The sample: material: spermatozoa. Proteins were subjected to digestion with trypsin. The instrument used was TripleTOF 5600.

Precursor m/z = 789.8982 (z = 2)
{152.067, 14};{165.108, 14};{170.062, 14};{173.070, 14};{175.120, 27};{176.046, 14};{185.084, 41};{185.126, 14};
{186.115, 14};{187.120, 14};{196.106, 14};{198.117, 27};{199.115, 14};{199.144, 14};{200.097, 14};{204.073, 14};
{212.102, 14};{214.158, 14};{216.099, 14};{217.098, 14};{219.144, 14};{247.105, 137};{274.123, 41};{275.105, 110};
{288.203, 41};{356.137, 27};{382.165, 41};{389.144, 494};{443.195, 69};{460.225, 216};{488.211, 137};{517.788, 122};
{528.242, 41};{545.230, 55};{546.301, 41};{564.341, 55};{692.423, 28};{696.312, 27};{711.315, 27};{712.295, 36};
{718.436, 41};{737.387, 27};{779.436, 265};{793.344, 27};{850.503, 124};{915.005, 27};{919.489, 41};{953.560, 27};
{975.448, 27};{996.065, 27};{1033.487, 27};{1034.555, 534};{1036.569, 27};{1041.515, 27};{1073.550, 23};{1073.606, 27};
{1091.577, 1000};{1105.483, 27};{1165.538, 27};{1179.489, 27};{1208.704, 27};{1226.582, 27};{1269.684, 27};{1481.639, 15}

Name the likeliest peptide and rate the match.
(-17.03)-QYNVGPSASQYLLR (99%)

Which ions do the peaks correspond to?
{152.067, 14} [n/a];{165.108, 14} [n/a];{170.062, 14} [n/a];{173.070, 14} [n/a];{175.120, 27} [y1];{176.046, 14} [n/a];{185.084, 41} [n/a];{185.126, 14} [n/a];
{186.115, 14} [n/a];{187.120, 14} [n/a];{196.106, 14} [n/a];{198.117, 27} [n/a];{199.115, 14} [n/a];{199.144, 14} [n/a];{200.097, 14} [n/a];{204.073, 14} [n/a];
{212.102, 14} [n/a];{214.158, 14} [n/a];{216.099, 14} [internal SQ];{217.098, 14} [n/a];{219.144, 14} [n/a];{247.105, 137} [a2];{274.123, 41} [n/a];{275.105, 110} [b2];
{288.203, 41} [y2];{356.137, 27} [n/a];{382.165, 41} [n/a];{389.144, 494} [b3];{443.195, 69} [n/a];{460.225, 216} [n/a];{488.211, 137} [b4];{517.788, 122} [y9^2+];
{528.242, 41} [n/a];{545.230, 55} [b5];{546.301, 41} [y10^2+];{564.341, 55} [y4];{692.423, 28} [y5];{696.312, 27} [n/a];{711.315, 27} [b7-18];{712.295, 36} [b7-17];
{718.436, 41} [n/a];{737.387, 27} [n/a];{779.436, 265} [y6];{793.344, 27} [n/a];{850.503, 124} [n/a];{915.005, 27} [n/a];{919.489, 41} [y8-18];{953.560, 27} [n/a];
{975.448, 27} [n/a];{996.065, 27} [n/a];{1033.487, 27} [n/a];{1034.555, 534} [y9];{1036.569, 27} [n/a];{1041.515, 27} [n/a];{1073.550, 23} [n/a];{1073.606, 27} [n/a];
{1091.577, 1000} [y10];{1105.483, 27} [n/a];{1165.538, 27} [n/a];{1179.489, 27} [n/a];{1208.704, 27} [n/a];{1226.582, 27} [n/a];{1269.684, 27} [n/a];{1481.639, 15} [n/a]